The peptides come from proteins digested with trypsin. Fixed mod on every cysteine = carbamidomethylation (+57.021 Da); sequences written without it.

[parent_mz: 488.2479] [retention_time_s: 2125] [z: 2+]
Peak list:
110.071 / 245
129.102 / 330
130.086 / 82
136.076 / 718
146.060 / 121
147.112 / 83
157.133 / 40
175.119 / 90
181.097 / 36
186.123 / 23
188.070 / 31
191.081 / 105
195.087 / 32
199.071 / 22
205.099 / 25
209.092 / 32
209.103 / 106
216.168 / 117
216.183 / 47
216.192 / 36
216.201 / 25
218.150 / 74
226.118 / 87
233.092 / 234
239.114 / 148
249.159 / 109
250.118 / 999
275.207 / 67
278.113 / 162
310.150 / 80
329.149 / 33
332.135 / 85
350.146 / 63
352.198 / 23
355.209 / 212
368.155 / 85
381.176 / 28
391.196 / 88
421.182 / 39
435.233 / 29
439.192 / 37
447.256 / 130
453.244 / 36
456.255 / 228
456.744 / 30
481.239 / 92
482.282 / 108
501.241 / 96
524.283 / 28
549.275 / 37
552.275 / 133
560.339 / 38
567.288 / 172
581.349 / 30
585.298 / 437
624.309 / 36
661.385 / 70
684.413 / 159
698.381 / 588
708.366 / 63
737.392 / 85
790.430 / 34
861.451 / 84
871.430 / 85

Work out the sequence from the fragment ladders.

The 2+ precursor at m/z 488.2479 corresponds to a neutral mass of 974.481 Da.

We read the y series from the C-terminus, starting from water plus a proton (19.018):
y1 147.112: +128.094 = K
y2 218.150: +71.038 = A
y3 355.209: +137.059 = H
y4 456.255: +101.046 = T
y5 585.298: +129.043 = E
y6 698.381: +113.083 = L/I
y7 861.451: +163.070 = Y
Difference between MH+ and the last y ion: 114.04 = N

Stepping through the b ions from the N-terminus, beginning from a proton (1.007):
b2 278.113: +277.106 = a mass that would fit N + Y
b3 391.196: +113.083 = L/I

The spectrum matches NYIETHAK, whose calculated mass is 974.482 Da. Telling L from I takes more than these masses.

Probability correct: 99%
Assigned peaks: a2 at 250.118, imm. Y at 136.076, y6 at 698.381, y5 at 585.298, y1-H2O at 129.102, imm. H at 110.071, y4 at 456.255, y3 at 355.209, y5-H2O at 567.288, b2 at 278.113, internal TH at 239.114, internal HA at 209.103, internal IETH at 481.239, b3 at 391.196, internal ETH at 368.155, y7 at 861.451, y1 at 147.112, y1-NH3 at 130.086, internal THA at 310.150, y2 at 218.150, internal ETH-H2O at 350.146, internal ETHA at 439.192